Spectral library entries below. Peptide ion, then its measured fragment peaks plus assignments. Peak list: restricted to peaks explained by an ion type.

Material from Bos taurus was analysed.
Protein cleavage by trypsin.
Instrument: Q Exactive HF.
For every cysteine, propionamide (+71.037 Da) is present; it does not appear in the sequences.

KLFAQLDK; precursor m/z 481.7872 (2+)
- 84.045,96 imm. Q-17
- 84.081,822 imm. K-17
- 86.097,290 imm. L/I
- 101.071,54 imm. Q
- 101.108,76 a1
- 120.081,322 imm. F
- 129.102,999 y1-18
- 130.086,162 y1-17
- 147.113,328 y1
- 224.175,54 b2-18
- 225.160,52 b2-17
- 242.185,39 b2
- 244.130,21 y2-18
- 262.140,59 y2
- 347.170,91 internal FAQ
- 371.244,22 b3-18
- 372.227,22 b3-17
- 375.222,71 y3
- 473.273,158 precursor-17(2+)
- 486.256,29 y4-17
- 503.285,32 y4
- 574.319,119 y5
- 721.387,327 y6
- 816.462,39 b7
- 834.468,179 y7
Confidence: 99%

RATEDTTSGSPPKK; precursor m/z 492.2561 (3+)
- 129.102,348 y1-18
- 130.087,145 y1-17
- 147.112,189 y1
- 226.154,172 internal PK
- 235.158,212 y4(2+)
- 323.208,269 internal PPK
- 350.705,196 y7(2+)
- 379.176,360 b7-18(2+)
- 451.300,162 y4-18
- 458.233,218 b4
- 469.315,886 y4
- 573.262,789 b5
- 613.366,560 y6
- 656.299,371 b6-18
- 674.308,627 b6
- 700.399,999 y7
- 757.345,176 b7-18
- 775.360,353 b7
- 919.401,162 b9
Confidence: 99%

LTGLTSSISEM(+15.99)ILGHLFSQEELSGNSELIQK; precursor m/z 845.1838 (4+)
- 241.083,109 internal EE-18
- 254.151,234 b3-18
- 257.161,117 y2-18
- 258.108,74 internal QE
- 258.144,147 y2-17
- 259.091,152 internal EE
- 272.161,180 b3
- 275.172,257 y2
- 345.141,120 internal SQE
- 357.251,186 a4
- 364.116,60 internal SEM(+15.99)
- 373.205,58 internal TGLT
- 385.242,67 b4
- 387.151,61 internal QEE
- 388.256,215 y3
- 468.279,58 b5-18
- 474.183,88 internal SQEE
- 479.746,73 y9-17(2+)
- 488.255,65 y9(2+)
- 501.337,190 y4
- 544.797,57 y10(2+)
- 630.385,130 y5
- 642.344,67 b7-18
- 717.416,232 y6
- 755.424,75 b8-18
- 778.898,115 b15(2+)
- 831.456,238 y7
- 835.442,98 b16(2+)
- 871.452,139 y8-17
- 888.477,668 y8
- 908.982,60 b17(2+)
- 943.480,92 b18-18(2+)
- 952.478,56 b18(2+)
- 957.492,109 y9-18
- 958.482,186 y9-17
- 975.511,999 y9
- 1072.545,97 b20-17(2+)
- 1081.035,87 b20(2+)
- 1088.594,294 y10
- 1136.557,105 b11
- 1145.552,83 b21(2+)
- 1217.623,82 y11
- 1816.946,57 b17
Confidence: 99%

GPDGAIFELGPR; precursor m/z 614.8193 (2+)
- 86.097,745 imm. L/I
- 101.071,93 internal GA-28
- 102.055,68 imm. E
- 120.081,281 imm. F
- 127.087,505 a2
- 129.066,60 internal GA
- 155.081,334 b2
- 175.118,167 y1
- 213.088,155 internal PD
- 244.092,57 internal DGA
- 252.098,66 b3-18
- 255.145,63 y2-17
- 270.108,531 b3
- 272.171,84 y2
- 312.166,54 y3-17
- 327.131,161 b4
- 329.194,203 y3
- 341.144,114 internal PDGA
- 370.170,176 a5
- 380.156,164 b5-18
- 398.166,255 b5
- 442.277,257 y4
- 483.259,160 a6
- 493.240,75 b6-18
- 511.250,76 b6
- 571.321,222 y5
- 586.311,45 y11(2+)
- 605.814,45 precursor-18(2+)
- 606.317,46 precursor-18(2+)+i
- 718.387,999 y6
- 831.471,787 y7
- 902.503,214 y8
- 959.525,401 y9
- 1074.558,326 y10
Confidence: 99%